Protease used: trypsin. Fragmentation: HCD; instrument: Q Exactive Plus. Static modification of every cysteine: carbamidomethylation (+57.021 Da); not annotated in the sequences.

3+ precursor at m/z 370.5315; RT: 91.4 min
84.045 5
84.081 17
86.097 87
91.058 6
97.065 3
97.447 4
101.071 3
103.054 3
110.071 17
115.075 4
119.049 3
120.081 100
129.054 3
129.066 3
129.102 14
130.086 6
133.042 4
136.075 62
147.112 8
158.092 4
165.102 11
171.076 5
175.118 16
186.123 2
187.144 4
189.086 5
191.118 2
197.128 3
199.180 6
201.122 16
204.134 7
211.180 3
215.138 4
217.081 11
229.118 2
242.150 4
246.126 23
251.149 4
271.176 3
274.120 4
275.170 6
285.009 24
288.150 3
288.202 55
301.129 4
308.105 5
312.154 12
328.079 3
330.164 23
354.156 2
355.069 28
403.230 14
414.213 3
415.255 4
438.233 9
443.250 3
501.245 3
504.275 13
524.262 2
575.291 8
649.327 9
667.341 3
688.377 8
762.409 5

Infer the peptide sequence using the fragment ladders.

Taking the precursor at m/z 370.5315 with its charge of 3+, we get a neutral mass of 1108.573 Da.

In the y series, reading runs from the C-terminus and begins at water plus a proton (19.018):
y1 175.118: +156.100 = R
y2 288.202: +113.084 = L/I
y3 403.230: +115.028 = D
y4 504.275: +101.045 = T
y5 667.341: +163.066 = Y
Delta (MH+ - last y): 442.24 = an open gap

Reading from the N-terminal end, the b series starts at a proton (1.007):
b2 215.138: +214.131 = maybe L/I + T; order not shown
b3 330.164: +115.026 = D
b4 443.250: +113.086 = L/I

From these steps alone: {214.131}DLYTDLR. Any L could be I.

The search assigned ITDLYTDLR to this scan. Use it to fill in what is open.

Gap 214.131 -> IT (214.132)
Its calculated mass is 1108.576 Da, and the precursor gives 1108.573.

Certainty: 0.99
Ion assignments: [(86.097, "imm. L/I"), (136.075, "imm. Y"), (158.092, "y1-NH3+"), (175.118, "y1+"), (187.144, "a2+"), (189.086, "internal TD-CO"), (197.128, "b2-H2O+"), (201.122, "internal DL-CO"), (215.138, "b2+"), (217.081, "internal TD"), (229.118, "internal DL"), (271.176, "y2-NH3+"), (288.202, "y2+"), (312.154, "b3-H2O+"), (330.164, "b3+"), (403.230, "y3+"), (415.255, "a4+"), (443.250, "b4+"), (504.275, "y4+"), (649.327, "y5-H2O+"), (667.341, "y5+"), (762.409, "y6-H2O+")]